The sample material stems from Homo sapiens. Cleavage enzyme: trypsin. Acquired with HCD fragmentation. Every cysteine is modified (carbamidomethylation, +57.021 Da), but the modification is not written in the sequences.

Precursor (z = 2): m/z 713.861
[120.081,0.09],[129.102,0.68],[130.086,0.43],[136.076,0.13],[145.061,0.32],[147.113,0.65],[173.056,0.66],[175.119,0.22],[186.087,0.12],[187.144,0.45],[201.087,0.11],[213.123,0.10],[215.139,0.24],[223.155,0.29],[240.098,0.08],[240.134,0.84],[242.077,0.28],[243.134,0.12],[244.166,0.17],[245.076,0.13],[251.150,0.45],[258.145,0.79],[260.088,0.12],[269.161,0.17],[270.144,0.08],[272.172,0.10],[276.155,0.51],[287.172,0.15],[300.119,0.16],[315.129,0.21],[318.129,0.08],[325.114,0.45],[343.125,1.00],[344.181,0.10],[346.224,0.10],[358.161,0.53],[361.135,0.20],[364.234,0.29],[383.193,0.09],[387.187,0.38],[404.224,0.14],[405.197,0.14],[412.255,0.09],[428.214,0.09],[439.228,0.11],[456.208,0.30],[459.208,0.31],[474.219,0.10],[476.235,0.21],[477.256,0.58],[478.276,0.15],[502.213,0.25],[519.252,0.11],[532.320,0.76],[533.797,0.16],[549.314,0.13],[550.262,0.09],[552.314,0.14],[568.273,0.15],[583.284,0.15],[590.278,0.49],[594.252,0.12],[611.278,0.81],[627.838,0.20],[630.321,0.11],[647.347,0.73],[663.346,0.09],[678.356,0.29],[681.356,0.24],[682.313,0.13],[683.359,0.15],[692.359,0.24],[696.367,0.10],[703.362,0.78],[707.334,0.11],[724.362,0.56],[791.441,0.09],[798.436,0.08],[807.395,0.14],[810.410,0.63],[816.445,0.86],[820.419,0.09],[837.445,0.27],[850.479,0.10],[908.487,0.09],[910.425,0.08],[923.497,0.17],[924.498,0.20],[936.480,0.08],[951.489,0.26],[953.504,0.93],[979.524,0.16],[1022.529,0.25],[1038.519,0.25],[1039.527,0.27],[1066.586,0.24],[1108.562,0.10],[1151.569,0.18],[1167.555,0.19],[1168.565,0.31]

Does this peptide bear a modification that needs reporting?
Yep: carbamylation on the N-terminus.

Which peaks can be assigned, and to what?
y1-H2O at 129.102; y1-NH3 at 130.086; a1 at 145.061; y1 at 147.113; b1 at 173.056; internal NA at 186.087; internal TL-CO at 187.144; internal AE at 201.087; internal TL at 215.139; internal LH-CO at 223.155; b2-H2O at 242.077; internal LH at 251.150; y2-H2O at 258.145; b2 at 260.088; y2 at 276.155; internal NAE at 315.129; b3-H2O at 343.125; b3 at 361.135; internal LHL at 364.234; y3-H2O at 387.187; y3 at 405.197; internal LINA at 412.255; internal INAE at 428.214; internal STLH at 439.228; b4-H2O at 456.208; y4-NH3 at 459.208; b4 at 474.219; y4 at 476.235; y8^2+ at 477.256; internal HLIN at 478.276; y9^2+ at 533.797; a5 at 583.284; y5 at 590.278; b5 at 611.278; y11^2+ at 627.838; a6 at 696.367; y6 at 703.362; b6 at 724.362; y7-H2O at 798.436; y7 at 816.445; b7 at 837.445; a8 at 923.497; a8 13C at 924.498; y8-NH3 at 936.480; b8 at 951.489; y8 at 953.504; b9 at 1022.529; y9 at 1066.586; b10 at 1151.569

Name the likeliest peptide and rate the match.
{"(carb)-ESTLHLINAEEK": "99%"}